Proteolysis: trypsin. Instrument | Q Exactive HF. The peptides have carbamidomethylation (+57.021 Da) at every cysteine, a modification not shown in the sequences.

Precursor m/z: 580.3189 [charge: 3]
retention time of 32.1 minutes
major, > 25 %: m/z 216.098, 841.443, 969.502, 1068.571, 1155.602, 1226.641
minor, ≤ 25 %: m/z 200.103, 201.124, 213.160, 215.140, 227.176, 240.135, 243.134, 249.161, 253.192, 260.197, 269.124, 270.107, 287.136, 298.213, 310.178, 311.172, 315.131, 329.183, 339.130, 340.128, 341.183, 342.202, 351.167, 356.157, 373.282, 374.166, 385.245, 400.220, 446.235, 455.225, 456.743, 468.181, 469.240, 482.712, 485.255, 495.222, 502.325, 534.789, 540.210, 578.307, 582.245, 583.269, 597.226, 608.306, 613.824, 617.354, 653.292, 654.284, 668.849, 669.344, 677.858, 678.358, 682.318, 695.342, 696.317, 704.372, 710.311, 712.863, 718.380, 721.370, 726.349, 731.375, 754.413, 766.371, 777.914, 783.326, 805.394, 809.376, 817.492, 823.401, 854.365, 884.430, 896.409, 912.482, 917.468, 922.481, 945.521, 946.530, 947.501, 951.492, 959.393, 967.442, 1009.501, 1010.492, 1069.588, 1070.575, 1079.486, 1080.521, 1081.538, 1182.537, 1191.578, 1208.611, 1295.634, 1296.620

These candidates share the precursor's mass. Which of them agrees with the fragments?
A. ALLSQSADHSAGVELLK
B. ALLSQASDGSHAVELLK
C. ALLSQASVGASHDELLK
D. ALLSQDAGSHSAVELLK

Answer C: ALLSQASVGASHDELLK. Count the b and y ions that match: 14 for A, 14 for B, 21 for C and 10 for D.

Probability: 99%
Explained peaks: internal QA (200.103), internal LS (201.124), internal EL-CO (215.140), internal SQ (216.098), internal LL (227.176), internal EL (243.134), y2 (260.197), internal SQA-H2O (269.124), internal SQA (287.136), b3 (298.213), internal LSQ-H2O (311.172), internal LSQ (329.183), internal SHD (340.128), y3 (373.282), internal SQAS (374.166), b4 (385.245), internal LSQA (400.220), y8++ (456.743), y9++ (485.255), internal HDEL (495.222), y4 (502.325), y10++ (534.789), y11++ (578.307), y12++ (613.824), y5 (617.354), y13-H2O++ (668.849), y13-NH3++ (669.344), y13++ (677.858), y13++ isotope (678.358), y14-NH3++ (712.863), y14++ (721.370), b15-H2O++ (731.375), y6 (754.413), y15++ (777.914), y7 (841.443), y8 (912.482), y9-H2O (951.492), y9 (969.502), y10 (1068.571), y11 (1155.602), y12 (1226.641)